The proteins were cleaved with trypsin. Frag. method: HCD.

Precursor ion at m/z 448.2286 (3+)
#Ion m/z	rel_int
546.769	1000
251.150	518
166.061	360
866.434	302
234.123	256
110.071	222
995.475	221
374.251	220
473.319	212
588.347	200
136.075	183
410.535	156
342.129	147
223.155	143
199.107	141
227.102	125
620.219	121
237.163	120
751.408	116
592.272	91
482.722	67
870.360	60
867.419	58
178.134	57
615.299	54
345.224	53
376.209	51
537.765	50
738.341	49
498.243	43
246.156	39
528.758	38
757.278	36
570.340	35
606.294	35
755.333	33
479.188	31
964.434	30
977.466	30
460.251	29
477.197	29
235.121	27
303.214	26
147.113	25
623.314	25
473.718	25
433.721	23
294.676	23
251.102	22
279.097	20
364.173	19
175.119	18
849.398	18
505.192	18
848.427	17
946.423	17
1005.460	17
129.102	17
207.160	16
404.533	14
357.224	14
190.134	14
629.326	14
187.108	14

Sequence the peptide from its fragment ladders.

Given a precursor m/z of 448.2286 and a charge of 3+, the neutral mass equals 1341.664 Da.

y series, read from the C-terminus, beginning at water plus a proton (19.018):
y1 147.113: +128.095 = K
y2 303.214: +156.101 = R
y3 374.251: +71.037 = A
y4 473.319: +99.068 = V
y5 588.347: +115.028 = D
y6 751.408: +163.061 = Y
y7 866.434: +115.026 = D
y8 995.475: +129.041 = E
Difference between MH+ and the last y ion: 347.20 = a stretch that the mass alone does not identify

b-ion ladder, read starting at the N-terminus, from a single proton (1.007):
b2 251.150: +250.143 = perhaps H + L/I (order unknown)
b? 592.272: +341.122 = perhaps C(+125.05) + L/I (order unknown)
b? 755.333: +163.061 = Y
b? 870.360: +115.027 = D

Joining the ladders at b 251.150 and y 995.475: 97.05 = P

That gives [250.143]PEDYDVARK; these steps do not settle the rest.

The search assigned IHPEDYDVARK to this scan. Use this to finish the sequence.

IH accounts for the 250.143 gap (calc. 250.143).
Total: 1341.668 Da calculated, 1341.664 Da from the precursor.

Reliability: almost certain, 99%
Interpreted peaks: 546.77 [y9²⁺], 251.15 [b2], 866.43 [y7], 110.07 [H immonium], 995.48 [y8], 374.25 [y3], 473.32 [y4], 588.35 [y5], 136.08 [Y immonium], 410.54 [y10³⁺], 342.13 [internal PED], 223.16 [a2], 199.11 [internal PE-CO], 227.10 [internal PE], 620.22 [internal PEDYD], 237.16 [y4²⁺], 751.41 [y6], 592.27 [b5], 870.36 [b7], 615.30 [y10²⁺], 376.21 [y6²⁺], 537.77 [y9-H2O²⁺], 498.24 [y8²⁺], 570.34 [y5-H2O], 606.29 [y10-H2O²⁺], 755.33 [b6], 479.19 [internal HPED], 977.47 [y8-H2O], 235.12 [internal HP], 303.21 [y2], 147.11 [y1], 433.72 [y7²⁺], 294.68 [y5²⁺], 251.10 [internal DY-CO], 279.10 [internal DY], 505.19 [internal PEDY], 848.43 [y7-H2O], 129.10 [y1-H2O], 357.22 [y3-NH3]